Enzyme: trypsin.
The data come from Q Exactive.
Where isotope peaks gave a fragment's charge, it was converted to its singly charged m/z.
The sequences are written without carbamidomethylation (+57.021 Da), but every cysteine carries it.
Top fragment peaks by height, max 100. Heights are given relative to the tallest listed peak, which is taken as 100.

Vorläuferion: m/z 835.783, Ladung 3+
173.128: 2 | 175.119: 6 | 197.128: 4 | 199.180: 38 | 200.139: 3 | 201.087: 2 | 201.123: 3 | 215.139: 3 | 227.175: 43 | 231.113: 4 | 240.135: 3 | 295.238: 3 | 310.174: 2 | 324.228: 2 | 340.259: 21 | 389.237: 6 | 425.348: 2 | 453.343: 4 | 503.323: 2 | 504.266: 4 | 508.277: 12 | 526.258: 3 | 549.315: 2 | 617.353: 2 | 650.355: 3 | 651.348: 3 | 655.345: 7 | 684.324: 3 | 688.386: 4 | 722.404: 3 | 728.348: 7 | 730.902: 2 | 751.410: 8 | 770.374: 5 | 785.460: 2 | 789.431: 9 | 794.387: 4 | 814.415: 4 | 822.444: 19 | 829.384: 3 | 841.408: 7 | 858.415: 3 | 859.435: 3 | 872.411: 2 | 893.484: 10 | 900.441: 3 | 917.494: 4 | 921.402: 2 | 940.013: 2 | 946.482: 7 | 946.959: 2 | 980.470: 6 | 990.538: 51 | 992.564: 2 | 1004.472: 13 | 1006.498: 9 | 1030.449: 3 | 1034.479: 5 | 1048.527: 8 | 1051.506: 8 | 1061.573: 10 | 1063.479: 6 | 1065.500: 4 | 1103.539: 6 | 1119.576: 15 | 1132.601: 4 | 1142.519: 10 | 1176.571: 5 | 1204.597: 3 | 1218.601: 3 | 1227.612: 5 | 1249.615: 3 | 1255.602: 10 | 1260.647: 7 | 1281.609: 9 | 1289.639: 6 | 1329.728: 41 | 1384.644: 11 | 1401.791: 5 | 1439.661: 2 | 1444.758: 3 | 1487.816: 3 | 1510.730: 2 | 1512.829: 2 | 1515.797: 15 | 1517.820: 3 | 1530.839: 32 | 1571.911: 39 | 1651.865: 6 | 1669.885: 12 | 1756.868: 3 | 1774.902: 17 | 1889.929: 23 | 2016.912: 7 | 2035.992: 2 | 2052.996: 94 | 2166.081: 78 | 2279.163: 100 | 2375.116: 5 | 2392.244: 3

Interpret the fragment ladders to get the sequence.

Since the precursor at m/z 835.783 has charge 3+, its neutral mass is 2504.327 Da.

y ions read from the C-terminal end; the starting point is water plus a proton (19.018):
y1 175.119: +156.101 = R
y? 549.315: +374.196 = residues left unassigned
y? 650.355: +101.040 = T
y? 751.410: +101.055 = T
y? 822.444: +71.034 = A
y? 893.484: +71.040 = A
y? 990.538: +97.054 = P
y? 1061.573: +71.035 = A
y? 1132.601: +71.028 = A
y? 1401.791: +269.190 = maybe L/I + R; order not shown
y? 1530.839: +129.048 = E
y? 1774.902: +244.063 = maybe D + E; order not shown
y? 1889.929: +115.027 = D
y? 2052.996: +163.067 = Y
y? 2166.081: +113.085 = L/I
y? 2279.163: +113.082 = L/I
y? 2392.244: +113.081 = L/I
End of the y ladder to MH+: 113.09 = L/I

b series | from N-terminus | start H+ (1.007):
b2 227.175: +226.168 = a mass that would fit L/I + L/I
b3 340.259: +113.084 = L/I
b4 453.343: +113.084 = L/I
b? 1260.647: +807.304 = residues left unassigned
b? 1444.758: +184.111 = maybe A + L/I; order not shown
b? 1515.797: +71.039 = A

From b 1260.647, y 1401.791 and the neutral mass: 156.10 = R
From b 1260.647, y 1132.601 and the neutral mass: 113.09 = L/I

Sequence with mass gaps: LLLLYD[244.063 Da]ERLAAPAATT[374.196 Da]R. L stands for leucine or isoleucine, which have the same mass.

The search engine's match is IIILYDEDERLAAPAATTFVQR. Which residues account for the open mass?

Gap 244.063 -> ED (244.070)
Gap 374.196 -> FVQ (374.195)
Whole peptide: calculated 2504.327 Da, measured 2504.327.

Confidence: high, 99%
Ion assignments: 175.119: y1 | 549.315: y4 | 650.355: y5 | 751.410: y6 | 822.444: y7 | 893.484: y8 | 990.538: y9 | 1061.573: y10 | 1132.601: y11 | 1401.791: y13 | 1530.839: y14 | 1774.902: y16 | 1889.929: y17 | 2052.996: y18 | 2166.081: y19 | 2279.163: y20 | 2392.244: y21 | 227.175: b2 | 340.259: b3 | 453.343: b4 | 1260.647: b10 | 1444.758: b12 | 1515.797: b13 | 1512.829: y14-H2O | 2035.992: y18-NH3 | 199.180: a2 | 425.348: a4 | 1487.816: a13 | 240.135: internal AAP | 503.323: internal IILY